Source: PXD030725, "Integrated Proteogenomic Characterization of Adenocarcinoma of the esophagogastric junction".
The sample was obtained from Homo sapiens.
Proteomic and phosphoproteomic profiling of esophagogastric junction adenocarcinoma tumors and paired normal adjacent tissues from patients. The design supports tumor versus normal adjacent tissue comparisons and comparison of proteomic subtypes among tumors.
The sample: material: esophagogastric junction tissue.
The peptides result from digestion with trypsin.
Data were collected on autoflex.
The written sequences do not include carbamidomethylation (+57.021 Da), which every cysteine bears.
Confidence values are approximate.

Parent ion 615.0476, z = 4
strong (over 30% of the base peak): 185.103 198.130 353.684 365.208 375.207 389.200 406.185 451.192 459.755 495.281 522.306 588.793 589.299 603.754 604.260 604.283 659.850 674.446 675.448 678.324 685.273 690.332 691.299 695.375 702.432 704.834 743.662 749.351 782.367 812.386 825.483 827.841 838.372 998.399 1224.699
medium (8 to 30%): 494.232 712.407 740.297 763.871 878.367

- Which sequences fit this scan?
  LVVRPHTDAVYHACFSEDGQR 99%

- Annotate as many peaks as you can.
  int PHTD (451.19) | b8++ (459.76) | b9++ (495.28) | y10++ (603.75) | y5 (604.26) | a6 (674.45) | y11++ (685.27) | y6 (691.30) | b6 (702.43) | y14++ (827.84) | y7 (838.37) | y15++ (878.37) | y8 (998.40)

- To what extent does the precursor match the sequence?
  The theoretical m/z is 615.0487, which gives an error of -1.7 ppm.

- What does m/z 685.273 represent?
  It is y11++ at m/z 685.273: the last 11 residues (YHACFSEDGQR), charge 2+.

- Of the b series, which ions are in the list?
  b6, b8 and b9.

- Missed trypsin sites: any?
  There are none.